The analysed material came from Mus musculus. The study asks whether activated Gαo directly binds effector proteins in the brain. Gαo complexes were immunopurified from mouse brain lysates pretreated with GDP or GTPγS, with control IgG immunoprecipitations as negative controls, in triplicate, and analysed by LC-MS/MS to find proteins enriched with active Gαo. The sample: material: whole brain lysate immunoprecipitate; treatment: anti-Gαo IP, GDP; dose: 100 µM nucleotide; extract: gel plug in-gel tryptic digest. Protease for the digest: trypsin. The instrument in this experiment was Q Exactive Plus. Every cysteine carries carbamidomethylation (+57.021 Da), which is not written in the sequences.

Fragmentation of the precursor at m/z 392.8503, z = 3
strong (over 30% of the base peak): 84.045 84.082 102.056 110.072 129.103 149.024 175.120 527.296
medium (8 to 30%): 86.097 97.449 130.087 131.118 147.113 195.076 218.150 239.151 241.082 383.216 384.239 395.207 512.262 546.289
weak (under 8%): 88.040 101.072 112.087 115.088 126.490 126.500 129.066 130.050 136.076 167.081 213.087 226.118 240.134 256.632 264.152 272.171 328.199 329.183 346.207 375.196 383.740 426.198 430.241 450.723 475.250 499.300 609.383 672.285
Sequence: EEEDKAEQAK - almost certain, 99%
Chemical formula: C47H77N13O22 | Precursor error: -1.3 ppm | Share of listed intensity explained: 49% | Bond coverage: 6 of 9 | Source protein: Microtubule-associated protein 2 (Map2, P20357) | Protein positions: 766-775 | Neutral mass: 1175.529 Da | Residues the ladder does not order: D4-K5
Peak identities: 84.05 (imm E-H2O); 84.08 (imm K-NH3); 88.04 (imm D); 101.07 (imm Q); 102.06 (a1); 129.10 (y1-H2O); 130.09 (y1-NH3); 147.11 (y1); 218.15 (y2); 241.08 (b2-H2O); 328.20 (y3-H2O); 329.18 (y3-NH3); 346.21 (y3); 395.21 (y7(2+)); 450.72 (y8-H2O(2+)); 475.25 (y4); 546.29 (y5)